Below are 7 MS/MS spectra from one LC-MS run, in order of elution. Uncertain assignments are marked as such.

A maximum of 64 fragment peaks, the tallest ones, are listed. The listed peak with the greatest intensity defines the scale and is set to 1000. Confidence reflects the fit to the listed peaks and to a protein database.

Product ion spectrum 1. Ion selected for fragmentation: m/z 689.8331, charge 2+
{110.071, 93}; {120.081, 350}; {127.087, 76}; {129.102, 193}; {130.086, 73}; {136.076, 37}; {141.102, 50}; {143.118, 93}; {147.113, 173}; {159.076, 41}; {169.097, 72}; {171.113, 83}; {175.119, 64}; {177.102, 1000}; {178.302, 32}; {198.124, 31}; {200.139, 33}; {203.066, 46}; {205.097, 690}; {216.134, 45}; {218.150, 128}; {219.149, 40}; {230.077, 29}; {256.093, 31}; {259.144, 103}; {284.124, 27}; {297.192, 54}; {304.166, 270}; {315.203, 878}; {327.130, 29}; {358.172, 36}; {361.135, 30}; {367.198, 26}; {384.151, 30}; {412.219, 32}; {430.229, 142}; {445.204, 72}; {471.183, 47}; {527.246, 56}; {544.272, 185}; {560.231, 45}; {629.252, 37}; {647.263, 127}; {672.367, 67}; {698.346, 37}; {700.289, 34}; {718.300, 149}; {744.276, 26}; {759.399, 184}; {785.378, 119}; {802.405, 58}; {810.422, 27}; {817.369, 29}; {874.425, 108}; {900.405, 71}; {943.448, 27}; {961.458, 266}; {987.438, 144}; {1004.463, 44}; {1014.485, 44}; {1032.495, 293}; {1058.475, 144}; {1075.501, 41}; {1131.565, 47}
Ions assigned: -
Top candidate: not identified

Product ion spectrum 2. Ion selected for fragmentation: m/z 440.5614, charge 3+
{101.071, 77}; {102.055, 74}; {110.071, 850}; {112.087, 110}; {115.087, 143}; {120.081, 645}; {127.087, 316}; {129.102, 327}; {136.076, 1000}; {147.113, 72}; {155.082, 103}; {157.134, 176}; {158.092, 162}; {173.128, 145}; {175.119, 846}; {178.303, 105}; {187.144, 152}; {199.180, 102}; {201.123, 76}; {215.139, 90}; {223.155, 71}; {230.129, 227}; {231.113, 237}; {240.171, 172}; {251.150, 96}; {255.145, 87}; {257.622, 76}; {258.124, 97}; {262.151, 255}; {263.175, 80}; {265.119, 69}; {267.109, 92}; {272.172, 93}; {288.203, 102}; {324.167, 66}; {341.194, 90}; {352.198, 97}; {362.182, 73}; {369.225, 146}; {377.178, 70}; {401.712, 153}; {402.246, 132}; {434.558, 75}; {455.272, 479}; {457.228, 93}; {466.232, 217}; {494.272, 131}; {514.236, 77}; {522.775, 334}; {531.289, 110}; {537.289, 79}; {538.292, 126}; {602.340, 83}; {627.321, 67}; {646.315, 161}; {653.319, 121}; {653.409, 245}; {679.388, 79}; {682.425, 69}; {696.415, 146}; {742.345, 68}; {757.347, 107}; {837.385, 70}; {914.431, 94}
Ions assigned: y_1 +R 175.12 | y_2 +I 288.20 | y_3 +N 402.25 | y_4 +E 531.29 | y_5 +D 646.32 | y_6++ +R 401.71 | y_7++ +E 466.23 | y_8++ +L 522.78 | y_1-NH3 158.09 | y_7-NH3 914.43 | y_7-H2O++ 457.23 | b_2-H2O 258.12 | a_1 101.07 | parent-H2O+++ 434.56 | imm. E 102.06 | imm. R-NH3 112.09 | imm. F 120.08
Top candidate: QFLERDENIR
Conf.: confident, 99%
Elemental formula: C56H90N18O19
Calculated monoisotopic mass: 1318.6630 Da
Bond coverage: 8 of 9
Source protein: Calponin-homology (CH) domain-containing protein (O3P69_012876, A0AAW0TUK1)
Taxon: Scylla paramamosain
Order not shown by the fragments: Q1-F2

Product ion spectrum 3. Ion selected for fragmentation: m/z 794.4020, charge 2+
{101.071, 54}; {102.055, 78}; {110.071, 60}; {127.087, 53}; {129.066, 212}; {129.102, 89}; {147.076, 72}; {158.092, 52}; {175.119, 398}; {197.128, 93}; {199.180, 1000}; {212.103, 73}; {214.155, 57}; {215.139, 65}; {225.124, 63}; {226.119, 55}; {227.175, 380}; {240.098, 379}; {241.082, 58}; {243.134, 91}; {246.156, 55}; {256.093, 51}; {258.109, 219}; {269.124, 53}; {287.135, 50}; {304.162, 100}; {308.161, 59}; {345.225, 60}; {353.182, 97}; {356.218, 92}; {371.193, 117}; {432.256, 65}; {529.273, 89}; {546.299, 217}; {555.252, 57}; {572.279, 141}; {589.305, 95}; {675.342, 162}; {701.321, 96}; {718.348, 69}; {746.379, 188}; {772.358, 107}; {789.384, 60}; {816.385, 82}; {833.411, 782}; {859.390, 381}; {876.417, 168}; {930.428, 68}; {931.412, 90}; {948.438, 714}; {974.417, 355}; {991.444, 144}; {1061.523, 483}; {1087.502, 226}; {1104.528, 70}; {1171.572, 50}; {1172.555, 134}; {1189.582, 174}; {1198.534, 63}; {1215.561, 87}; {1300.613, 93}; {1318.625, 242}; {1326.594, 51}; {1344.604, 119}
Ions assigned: y_1 +R 175.12 | y_2 +E 304.16 | y_3 +K 432.26 | y_4 +N 546.30 | y_5 +E 675.34 | y_6 +A 746.38 | y_7 +S 833.41 | y_8 +D 948.44 | y_9 +L 1061.52 | y_10 +Q 1189.58 | y_11 +E 1318.63 | y_1-NH3 158.09 | y_2-NH3 287.14 | y_4-NH3 529.27 | y_7-NH3 816.39 | y_8-H2O 930.43 | y_8-NH3 931.41 | y_10-H2O 1171.57 | y_10-NH3 1172.56 | y_11-H2O 1300.61 | a_1 129.10 | int. IE-CO 215.14 | int. IE-H2O 225.12 | int. EQ-H2O 240.10 | int. IE 243.13 | int. EQ 258.11 | int. IEQ-H2O 353.18 | int. IEQ 371.19 | imm. Q 101.07 | imm. E 102.06
Top candidate: [+43.0058]-LIEQLDSAENKER
Conf.: likely, 70%
Lower-ranked matches: something unlisted, unlikely, 30%

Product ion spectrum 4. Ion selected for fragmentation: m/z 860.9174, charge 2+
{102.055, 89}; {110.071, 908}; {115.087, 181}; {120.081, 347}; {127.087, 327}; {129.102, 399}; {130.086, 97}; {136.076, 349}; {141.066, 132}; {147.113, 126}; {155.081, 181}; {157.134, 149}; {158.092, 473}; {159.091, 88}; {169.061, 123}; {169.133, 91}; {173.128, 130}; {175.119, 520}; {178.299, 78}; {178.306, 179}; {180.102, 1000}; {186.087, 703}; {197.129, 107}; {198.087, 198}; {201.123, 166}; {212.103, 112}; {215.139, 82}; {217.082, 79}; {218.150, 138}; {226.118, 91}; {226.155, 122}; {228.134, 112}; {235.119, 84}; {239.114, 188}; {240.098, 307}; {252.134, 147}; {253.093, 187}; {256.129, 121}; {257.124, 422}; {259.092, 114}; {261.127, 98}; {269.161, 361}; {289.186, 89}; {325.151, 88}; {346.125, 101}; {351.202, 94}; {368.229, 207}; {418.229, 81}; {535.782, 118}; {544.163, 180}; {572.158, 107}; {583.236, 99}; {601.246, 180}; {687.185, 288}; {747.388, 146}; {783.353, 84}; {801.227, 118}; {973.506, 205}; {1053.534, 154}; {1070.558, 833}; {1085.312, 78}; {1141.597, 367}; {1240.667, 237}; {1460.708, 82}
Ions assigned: y_1 +K 147.11 | y_2 +A 218.15 | y_3 +A 289.19 | y_4 +E 418.23 | y_7 +SLE 747.39 | y_14 1460.71 | b_2 +IM[+15.9949] 261.13 | y_1-H2O 129.10 | y_1-NH3 130.09 | y_2-NH3 201.12 | b_2-CH4SO 197.13 | b_4-CH4SO 351.20 | imm. E 102.06
Top candidate: IM[+15.9949]PGTSEEISLEEAAK
Conf.: probable, 85%
Lower-ranked matches: something unlisted, unlikely, 15%
Elemental formula: C72H121N17O29S
Calculated monoisotopic mass: 1719.8237 Da
Bond coverage: 6 of 15
Source protein: Microtubule-actin cross-linking factor 1 (O3P69_011965, A0AAW0SK90)
Taxon: Scylla paramamosain
Order not shown by the fragments: I1-M2, P3-I9, S10-E12

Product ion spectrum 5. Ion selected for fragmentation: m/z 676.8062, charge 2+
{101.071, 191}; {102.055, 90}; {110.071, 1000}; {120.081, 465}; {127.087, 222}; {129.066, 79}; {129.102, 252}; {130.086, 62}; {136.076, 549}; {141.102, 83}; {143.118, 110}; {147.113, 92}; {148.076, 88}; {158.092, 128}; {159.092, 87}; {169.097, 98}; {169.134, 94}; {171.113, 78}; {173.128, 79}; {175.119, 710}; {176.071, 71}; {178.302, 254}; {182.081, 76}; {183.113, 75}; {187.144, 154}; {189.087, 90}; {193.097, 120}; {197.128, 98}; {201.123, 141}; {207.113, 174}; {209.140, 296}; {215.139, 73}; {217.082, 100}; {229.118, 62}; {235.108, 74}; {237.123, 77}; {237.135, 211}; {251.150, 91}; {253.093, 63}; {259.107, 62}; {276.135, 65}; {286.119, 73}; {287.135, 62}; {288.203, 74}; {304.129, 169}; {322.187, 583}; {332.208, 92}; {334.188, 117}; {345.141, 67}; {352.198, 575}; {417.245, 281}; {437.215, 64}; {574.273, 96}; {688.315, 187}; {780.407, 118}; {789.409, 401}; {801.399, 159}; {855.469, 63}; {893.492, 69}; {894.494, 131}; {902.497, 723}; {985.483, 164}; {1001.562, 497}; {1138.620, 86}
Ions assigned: y_1 +R 175.12 | y_2 +F 322.19 | y_3 +D 437.22 | y_4 +H 574.27 | y_5 +N 688.32 | y_6 +L 801.40 | b_1 +[+27.9949]-F 176.07 | b_2 +Q 304.13 | y_1-NH3 158.09 | y_8-CH4SO 985.48 | b_2-H2O 286.12 | a_1 148.08 | a_2 276.14 | imm. Q 101.07 | imm. H 110.07 | imm. F 120.08
Top candidate: [+27.9949]-FQM[+15.9949]TLNHDFR
Conf.: probable, 90%
Elemental formula: C59H85N17O18S
Calculated monoisotopic mass: 1351.5979 Da
Bond coverage: 8 of 9
Order not shown by the fragments: M3-T4

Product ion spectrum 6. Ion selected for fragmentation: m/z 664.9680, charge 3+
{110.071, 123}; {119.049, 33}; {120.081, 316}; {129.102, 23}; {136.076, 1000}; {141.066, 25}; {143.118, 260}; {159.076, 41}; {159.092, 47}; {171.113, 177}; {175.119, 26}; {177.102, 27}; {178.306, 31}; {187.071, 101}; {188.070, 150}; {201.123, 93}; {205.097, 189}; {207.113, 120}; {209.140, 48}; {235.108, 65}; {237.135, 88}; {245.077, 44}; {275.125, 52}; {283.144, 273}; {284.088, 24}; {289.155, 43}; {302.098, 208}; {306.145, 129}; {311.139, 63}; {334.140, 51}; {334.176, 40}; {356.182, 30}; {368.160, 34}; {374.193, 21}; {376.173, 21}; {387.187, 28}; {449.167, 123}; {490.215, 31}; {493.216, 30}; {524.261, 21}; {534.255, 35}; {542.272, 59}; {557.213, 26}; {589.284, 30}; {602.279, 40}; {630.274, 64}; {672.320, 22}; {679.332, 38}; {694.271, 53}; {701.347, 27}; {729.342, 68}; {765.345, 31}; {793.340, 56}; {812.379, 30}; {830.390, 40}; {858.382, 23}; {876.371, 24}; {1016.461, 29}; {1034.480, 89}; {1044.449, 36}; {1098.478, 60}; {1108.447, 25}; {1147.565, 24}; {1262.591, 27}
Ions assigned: y_1 +W 205.10 | y_2 +T 306.15 | y_4 +HV 542.27 | y_5 +H 679.33 | y_9 1098.48 | b_2 +VA 171.11 | b_3 +Y 334.18 | y_4-H2O 524.26 | y_9-CH4SO 1034.48 | y_10-CH4SO 1147.57 | y_11-CH4SO 1262.59 | a_2 143.12 | int. GE-CO 159.08 | int. GE 187.07 | int. VT 201.12 | int. AY-CO 207.11 | int. HV-CO 209.14 | int. AY 235.11 | int. HV 237.14 | int. ED 245.08 | int. HH 275.13 | int. YF-CO 283.14 | int. GED-H2O 284.09 | int. GED 302.10 | int. YF 311.14 | int. FGE 334.14 | int. YFG 368.16 | int. HHV 374.19 | int. THH 376.17 | int. FGED 449.17 | int. NTHH 490.22 | imm. H 110.07 | imm. F 120.08 | imm. Y 136.08 | imm. W 159.09
Top candidate: VAYFGEDIGM[+15.9949]NTHHVTW
Conf.: probable, 90%
Elemental formula: C90H125N23O27S
Calculated monoisotopic mass: 1991.8836 Da
Bond coverage: 7 of 16
Order not shown by the fragments: V1-A2, F4-I8, G9-T12, H14-V15

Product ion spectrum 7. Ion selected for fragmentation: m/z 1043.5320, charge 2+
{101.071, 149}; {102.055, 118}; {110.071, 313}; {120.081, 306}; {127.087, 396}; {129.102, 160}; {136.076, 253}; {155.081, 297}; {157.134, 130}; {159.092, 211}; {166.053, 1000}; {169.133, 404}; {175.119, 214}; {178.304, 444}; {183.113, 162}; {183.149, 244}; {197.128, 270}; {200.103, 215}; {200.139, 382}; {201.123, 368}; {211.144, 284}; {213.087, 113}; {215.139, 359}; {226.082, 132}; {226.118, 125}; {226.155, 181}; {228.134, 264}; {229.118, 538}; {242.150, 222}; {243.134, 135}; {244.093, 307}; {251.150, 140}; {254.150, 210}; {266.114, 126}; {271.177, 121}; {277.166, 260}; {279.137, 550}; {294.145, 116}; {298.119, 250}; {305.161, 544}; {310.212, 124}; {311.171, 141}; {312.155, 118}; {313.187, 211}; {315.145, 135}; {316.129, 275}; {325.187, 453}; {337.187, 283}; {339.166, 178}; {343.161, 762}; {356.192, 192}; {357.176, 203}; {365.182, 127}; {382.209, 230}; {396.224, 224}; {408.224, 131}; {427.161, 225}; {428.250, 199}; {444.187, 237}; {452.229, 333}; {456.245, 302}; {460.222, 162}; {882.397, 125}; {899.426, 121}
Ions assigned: y_1 +M[+15.9949] 166.05 | y_2 +L 279.14 | b_2 +VE 229.12 | b_3 +N 343.16 | b_4 +I 456.25 | b_7 +QWE 899.43 | y_2-CH4SO 215.14 | y_4-H2O 460.22 | b_7-NH3 882.40 | a_2 201.12 | a_4 428.25 | int. GPV 254.15 | int. QAL 313.19 | int. PVQ 325.19 | int. ENI-H2O 339.17 | int. NIQ 356.19 | int. ENI 357.18 | int. GPVQ 382.21 | int. PVQA 396.22 | int. QWE 444.19 | imm. Q 101.07 | imm. E 102.06 | imm. W 159.09
Top candidate: VENIQWEILTEGPVQALM[+15.9949]
Conf.: possible, 45%
Lower-ranked matches: something unlisted, possible, 55%

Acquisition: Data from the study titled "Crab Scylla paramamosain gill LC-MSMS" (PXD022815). Origin (species): Scylla paramamosain. For digestion, trypsin was used. Instrument: Orbitrap Fusion Lumos; fragmentation: HCD.